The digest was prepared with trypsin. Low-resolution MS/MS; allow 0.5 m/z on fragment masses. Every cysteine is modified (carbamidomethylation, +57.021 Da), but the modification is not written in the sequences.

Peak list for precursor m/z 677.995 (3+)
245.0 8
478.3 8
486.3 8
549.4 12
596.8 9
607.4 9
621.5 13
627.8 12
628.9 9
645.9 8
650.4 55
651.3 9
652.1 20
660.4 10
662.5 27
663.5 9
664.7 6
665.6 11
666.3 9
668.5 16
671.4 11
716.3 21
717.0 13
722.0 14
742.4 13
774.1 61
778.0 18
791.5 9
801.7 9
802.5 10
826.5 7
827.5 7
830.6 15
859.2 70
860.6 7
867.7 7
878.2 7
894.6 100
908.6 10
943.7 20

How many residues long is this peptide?
It contains 18 residues.

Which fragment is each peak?
y4	478.3
y5	549.4
y6	662.5
y7	791.5
y12^2	716.3
y13^2	774.1
y14^2	830.6
y15^2	859.2
y16^2	894.6
b2	245.0
b5	486.3
b11^2	621.5
b13^2	742.4
b14^2	778.0
b17^2	943.7
b16-18^2	878.2
y6 M+1	663.5

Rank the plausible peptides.
1. DEAGIDPDNKWELASMLK, 99%

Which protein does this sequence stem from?
Signal peptidase complex subunit 2 (A0A8W8ITS6), residues 123 to 140 (other genes whose proteins hold it: 3).

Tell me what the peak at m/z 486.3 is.
m/z 486.3 is due to b5, that is, the first 5 residues (DEAGI), charge 1+.